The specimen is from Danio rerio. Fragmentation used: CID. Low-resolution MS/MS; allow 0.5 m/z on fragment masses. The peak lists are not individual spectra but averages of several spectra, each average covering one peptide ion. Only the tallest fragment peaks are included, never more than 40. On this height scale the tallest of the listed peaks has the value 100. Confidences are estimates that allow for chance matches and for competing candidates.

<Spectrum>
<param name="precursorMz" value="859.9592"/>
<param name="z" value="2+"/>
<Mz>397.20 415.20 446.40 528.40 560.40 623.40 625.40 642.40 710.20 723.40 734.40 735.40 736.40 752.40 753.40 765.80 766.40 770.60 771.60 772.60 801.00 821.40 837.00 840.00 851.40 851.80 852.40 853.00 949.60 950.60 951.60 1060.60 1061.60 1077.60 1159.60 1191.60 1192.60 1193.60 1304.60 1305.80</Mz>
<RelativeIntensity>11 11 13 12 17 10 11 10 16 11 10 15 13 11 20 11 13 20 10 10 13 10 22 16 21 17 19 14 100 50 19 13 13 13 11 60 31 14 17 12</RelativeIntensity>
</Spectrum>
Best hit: STLLINQPEYNWLK
Confidence: 0.99
Competing matches: none close
Molecular formula: C80H123N19O23
Calculated mass: 1717.9039 Da
Explained intensity: 61%
Assigned peaks: 446.40 -> y3, 560.40 -> y4, 723.40 -> y5, 949.60 -> y7, 1077.60 -> y8, 1191.60 -> y9, 1304.60 -> y10, 415.20 -> b4, 528.40 -> b5, 642.40 -> b6, 770.60 -> b7, 1159.60 -> b10, 1060.60 -> y8-NH3, 397.20 -> b4-H2O, 625.40 -> b6-NH3, 752.40 -> b7-H2O, 753.40 -> b7-NH3, 771.60 -> b7 13C, 950.60 -> y7 13C, 1192.60 -> y9 13C